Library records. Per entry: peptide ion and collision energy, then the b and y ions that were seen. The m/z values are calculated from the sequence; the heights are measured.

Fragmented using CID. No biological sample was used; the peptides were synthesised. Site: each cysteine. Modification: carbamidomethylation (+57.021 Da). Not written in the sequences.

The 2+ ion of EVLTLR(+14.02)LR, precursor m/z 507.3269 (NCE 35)
175.119   160 [y1],
229.118   120 [b2],
286.206   20 [y4(2+)],
288.203   120 [y2],
336.729   70 [y5(2+)],
342.202   20 [b3],
393.271   170 [y6(2+)],
420.271   10 [b7(2+)],
443.250   1000 [b4],
458.320   40 [y3],
571.404   50 [y4],
672.452   90 [y5],
726.451   110 [b6],
785.536   80 [y6],
839.535   230 [b7]

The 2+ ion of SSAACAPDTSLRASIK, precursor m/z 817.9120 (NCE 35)
246.108   10 [b3],
317.146   40 [b4],
347.229   20 [y3],
418.266   20 [y4],
477.176   40 [b5],
544.309   50 [y10(2+)],
548.213   90 [b6],
574.367   60 [y5],
579.828   40 [y11(2+)],
644.801   20 [b13(2+)],
645.266   10 [b7],
659.843   150 [y12(2+)],
687.451   50 [y6],
688.317   40 [b14(2+)],
695.361   210 [y13(2+)],
730.880   120 [y14(2+)],
744.859   20 [b15(2+)],
760.293   90 [b8],
774.483   140 [y7],
861.341   10 [b9],
875.531   410 [y8],
990.558   40 [y9],
1087.611   1000 [y10],
1158.648   310 [y11],
1217.558   50 [b12],
1288.595   30 [b13],
1318.678   110 [y12],
1375.627   50 [b14],
1389.715   20 [y13],
1460.753   20 [y14],
1488.711   100 [b15]

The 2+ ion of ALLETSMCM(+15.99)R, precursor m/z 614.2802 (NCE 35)
175.119   20 [y1],
185.128   80 [b2],
298.213   150 [b3],
322.154   80 [y2],
401.156   50 [y6(2+)],
427.255   250 [b4],
465.678   60 [y7(2+)],
482.185   350 [y3],
522.220   890 [y8(2+)],
528.303   190 [b5],
578.762   60 [y9(2+)],
700.258   680 [y5],
746.375   110 [b7],
801.305   1000 [y6],
906.406   50 [b8],
930.348   540 [y7],
1043.432   210 [y8],
1053.441   60 [b9]

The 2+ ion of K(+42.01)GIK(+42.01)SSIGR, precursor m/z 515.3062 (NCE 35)
175.119   50 [y1],
228.134   270 [b2],
232.140   300 [y2],
256.166   110 [b4(2+)],
260.148   20 [y5(2+)],
299.682   20 [b5(2+)],
341.218   850 [b3],
345.224   170 [y3],
401.743   170 [y7(2+)],
428.250   50 [b8(2+)],
430.253   80 [y8(2+)],
432.257   330 [y4],
511.324   10 [b4],
519.289   70 [y5],
598.356   120 [b5],
685.388   30 [b6],
689.394   1000 [y6],
798.472   110 [b7],
802.478   360 [y7],
855.493   40 [b8],
859.500   290 [y8]

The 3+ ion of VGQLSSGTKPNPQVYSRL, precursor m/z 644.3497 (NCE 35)
285.156   100 [b3],
375.235   10 [y3],
398.240   100 [b4],
431.743   170 [y7(2+)],
485.272   50 [b5],
535.285   20 [b11(2+)],
537.291   140 [y9(2+)],
538.298   100 [y4],
572.304   40 [b6],
601.338   80 [y10(2+)],
629.325   40 [b7],
637.367   40 [y5],
651.862   30 [y11(2+)],
680.373   390 [y12(2+)],
697.375   40 [b14(2+)],
723.889   300 [y13(2+)],
730.373   10 [b8],
765.425   10 [y6],
767.405   1000 [y14(2+)],
823.947   420 [y15(2+)],
858.468   40 [b9],
862.478   40 [y7],
900.474   10 [b17(2+)],
916.487   70 [y17(2+)],
1069.564   50 [b11],
1073.574   40 [y9]

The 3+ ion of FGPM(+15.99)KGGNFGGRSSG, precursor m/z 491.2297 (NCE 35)
205.097   116 [b2],
260.627   23 [y6(2+)],
334.162   163 [y7(2+)],
403.187   93 [b8(2+)],
449.185   140 [b4],
463.226   372 [y5],
476.721   47 [b9(2+)],
505.232   23 [b10(2+)],
512.252   70 [y11(2+)],
520.247   1000 [y6],
577.280   47 [b5],
585.770   140 [y12(2+)],
634.302   581 [b6],
655.309   23 [b13(2+)],
662.807   488 [y14(2+)],
667.316   279 [y7],
691.323   70 [b7],
805.366   70 [b8],
895.402   23 [y10]

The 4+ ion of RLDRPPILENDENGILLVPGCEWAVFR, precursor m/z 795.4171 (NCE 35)
322.187   30 [y2],
421.256   30 [y3],
492.293   20 [y4],
541.320   40 [b4],
561.263   530 [y9(2+)],
578.304   200 [b15(3+)],
610.798   70 [y10(2+)],
615.999   700 [b16(3+)],
653.693   830 [b17(3+)],
660.357   10 [b11(2+)],
667.340   10 [y11(2+)],
678.372   20 [y5],
686.716   1000 [b18(3+)],
719.067   10 [b19(3+)],
723.882   20 [y12(2+)],
724.878   10 [b12(2+)],
807.415   10 [y6],
810.410   110 [b14(2+)],
866.952   370 [b15(2+)],
896.458   20 [b23(3+)],
920.138   80 [b24(3+)],
923.495   480 [b16(2+)],
953.160   160 [b25(3+)],
967.445   20 [y7],
980.037   490 [b17(2+)],
1002.183   50 [b26(3+)],
1024.467   30 [y8],
1029.571   560 [b18(2+)],
1121.520   990 [y9],
1220.588   50 [y10],
1333.672   10 [y11]